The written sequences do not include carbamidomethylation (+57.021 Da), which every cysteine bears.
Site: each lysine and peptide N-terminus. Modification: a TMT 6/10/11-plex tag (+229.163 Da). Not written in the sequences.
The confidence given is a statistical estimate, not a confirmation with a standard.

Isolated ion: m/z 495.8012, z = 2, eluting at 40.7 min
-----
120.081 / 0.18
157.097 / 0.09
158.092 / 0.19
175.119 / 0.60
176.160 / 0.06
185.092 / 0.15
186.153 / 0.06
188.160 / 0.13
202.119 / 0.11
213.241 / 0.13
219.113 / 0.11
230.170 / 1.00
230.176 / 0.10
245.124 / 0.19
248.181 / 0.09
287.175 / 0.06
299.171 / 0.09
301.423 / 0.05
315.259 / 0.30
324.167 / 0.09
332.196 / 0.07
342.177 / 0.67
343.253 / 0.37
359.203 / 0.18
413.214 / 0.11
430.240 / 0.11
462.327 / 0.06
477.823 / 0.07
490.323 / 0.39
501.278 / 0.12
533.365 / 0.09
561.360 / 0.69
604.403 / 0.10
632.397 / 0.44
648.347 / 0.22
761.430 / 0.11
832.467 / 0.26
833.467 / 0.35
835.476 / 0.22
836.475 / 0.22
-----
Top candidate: LFAAPSR (0.99)
PTMs: only the fixed ones
Molecular formula: C43[13C]4H76N11[15N]O11
Calculated monoisotopic mass: 989.5861 Da
Matched intensity: 74%
Backbone bonds with an ion: 5 of 6
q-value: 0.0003
Matched peaks: 120.081 immonium F, 157.097 int PS-CO, 158.092 y1-NH3, 175.119 y1, 185.092 int PS, 219.113 int FA, 230.170 tag ion, 245.124 y2-NH3, 315.259 a1, 342.177 y3-NH3, 343.253 b1, 359.203 y3, 413.214 y4-NH3, 430.240 y4, 462.327 a2, 490.323 b2, 501.278 y5, 533.365 a3, 561.360 b3, 604.403 a4, 632.397 b4, 648.347 y6

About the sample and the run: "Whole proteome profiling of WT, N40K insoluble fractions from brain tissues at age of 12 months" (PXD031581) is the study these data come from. Sample origin: Mus musculus. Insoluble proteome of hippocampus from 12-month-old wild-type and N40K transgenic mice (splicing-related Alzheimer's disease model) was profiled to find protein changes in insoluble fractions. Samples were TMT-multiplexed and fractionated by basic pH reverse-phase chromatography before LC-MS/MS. The sample was digested using trypsin. The instrument in this experiment was Q Exactive HF; ions were fragmented by HCD.